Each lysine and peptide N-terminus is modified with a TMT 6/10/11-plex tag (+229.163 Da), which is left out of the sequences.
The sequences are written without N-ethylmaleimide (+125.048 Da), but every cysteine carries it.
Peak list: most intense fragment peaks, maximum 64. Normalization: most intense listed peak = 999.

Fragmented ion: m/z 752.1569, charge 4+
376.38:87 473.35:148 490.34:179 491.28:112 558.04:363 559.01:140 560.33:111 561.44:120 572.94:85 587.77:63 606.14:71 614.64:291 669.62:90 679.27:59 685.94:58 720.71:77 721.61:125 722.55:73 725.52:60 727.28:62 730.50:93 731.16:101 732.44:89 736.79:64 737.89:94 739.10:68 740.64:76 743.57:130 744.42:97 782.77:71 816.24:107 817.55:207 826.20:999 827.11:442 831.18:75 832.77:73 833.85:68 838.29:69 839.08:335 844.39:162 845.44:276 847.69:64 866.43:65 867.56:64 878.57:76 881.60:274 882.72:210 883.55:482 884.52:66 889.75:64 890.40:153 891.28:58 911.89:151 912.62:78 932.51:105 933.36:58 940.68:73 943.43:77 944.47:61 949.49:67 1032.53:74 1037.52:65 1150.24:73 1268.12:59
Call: EMPGSLVNGLQPLPAHQENGFSPK
P(correct): 99%
Formula: C128[13C]8H215N33[15N]2O39S
Theoretical neutral mass: 3004.5846 Da
Precursor mass error: +4.6 ppm
Explained intensity: 35%
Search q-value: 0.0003
Source protein: MAP7 domain-containing protein 1 (Map7d1, A2AJI0)
Order not shown by the fragments: P3-L6, N8-G9, P12-E18, N19-G20
Matched peaks: 826.20 (y13^2), 883.55 (y23^3), 558.04 (b9^2), 490.34 (b2), 844.39 (b6), 890.40 (y14^2), 473.35 (y2), 721.61 (y18^3), 560.33 (y3), 376.38 (y1), 943.43 (b7), 878.57 (y6), 1150.24 (b20^2)

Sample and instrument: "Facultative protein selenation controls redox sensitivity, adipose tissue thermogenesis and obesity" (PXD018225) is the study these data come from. Material from Mus musculus was analysed. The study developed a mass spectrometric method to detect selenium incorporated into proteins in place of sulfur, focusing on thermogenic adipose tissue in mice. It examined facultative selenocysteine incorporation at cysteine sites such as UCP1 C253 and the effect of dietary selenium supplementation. Protein digestion was performed with trypsin. Instrument: LTQ Orbitrap Velos; fragmentation: CID. The fragment scans are low resolution (about ±0.5 m/z).